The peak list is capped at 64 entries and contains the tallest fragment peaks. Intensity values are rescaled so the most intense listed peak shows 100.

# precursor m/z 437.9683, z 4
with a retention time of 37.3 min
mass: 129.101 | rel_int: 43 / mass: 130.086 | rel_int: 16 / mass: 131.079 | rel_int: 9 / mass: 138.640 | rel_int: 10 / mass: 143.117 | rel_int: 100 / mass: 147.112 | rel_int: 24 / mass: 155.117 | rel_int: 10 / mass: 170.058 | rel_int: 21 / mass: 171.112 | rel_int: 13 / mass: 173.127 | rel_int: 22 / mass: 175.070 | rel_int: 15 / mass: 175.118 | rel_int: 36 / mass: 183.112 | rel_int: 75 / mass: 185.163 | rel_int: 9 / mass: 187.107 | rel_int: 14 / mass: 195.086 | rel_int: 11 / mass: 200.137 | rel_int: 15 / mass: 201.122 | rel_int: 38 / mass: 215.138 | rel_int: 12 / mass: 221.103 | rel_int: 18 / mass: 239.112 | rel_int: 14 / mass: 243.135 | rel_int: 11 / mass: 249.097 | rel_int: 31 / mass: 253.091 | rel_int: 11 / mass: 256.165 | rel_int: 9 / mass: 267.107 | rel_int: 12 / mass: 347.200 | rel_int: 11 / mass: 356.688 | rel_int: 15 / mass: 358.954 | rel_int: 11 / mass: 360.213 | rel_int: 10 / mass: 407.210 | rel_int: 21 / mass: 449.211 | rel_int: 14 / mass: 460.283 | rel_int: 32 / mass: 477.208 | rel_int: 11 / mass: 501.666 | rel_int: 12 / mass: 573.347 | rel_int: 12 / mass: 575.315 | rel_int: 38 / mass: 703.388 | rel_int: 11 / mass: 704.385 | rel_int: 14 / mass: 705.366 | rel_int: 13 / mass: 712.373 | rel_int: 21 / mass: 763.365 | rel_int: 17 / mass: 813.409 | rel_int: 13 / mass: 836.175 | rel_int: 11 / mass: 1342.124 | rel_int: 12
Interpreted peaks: y1 +R (175.118); y3 +AT (347.200); y4 +I (460.283); y5 +D (575.315); y6 +H (712.373); y6(2+) (356.688); y7 +T (813.409); y7(2+) (407.210); b4-H2O (477.208); a2 (201.122)
Call: EVEHVGDGITHDIATR (prob. 0.90)
Mods: none | Formula: C73H117N23O27 | Backbone bonds with an ion: 6 of 15 | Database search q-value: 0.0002 | Organism: Nitrospira moscoviensis | Observed mass: 1747.844 Da | Order not fixed by the main ion series: E1-I9, A14-T15

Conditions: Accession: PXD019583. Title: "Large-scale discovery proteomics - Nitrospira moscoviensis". This one is from Nitrospira moscoviensis. Proteolysis was carried out with trypsin. MS instrument: Q Exactive.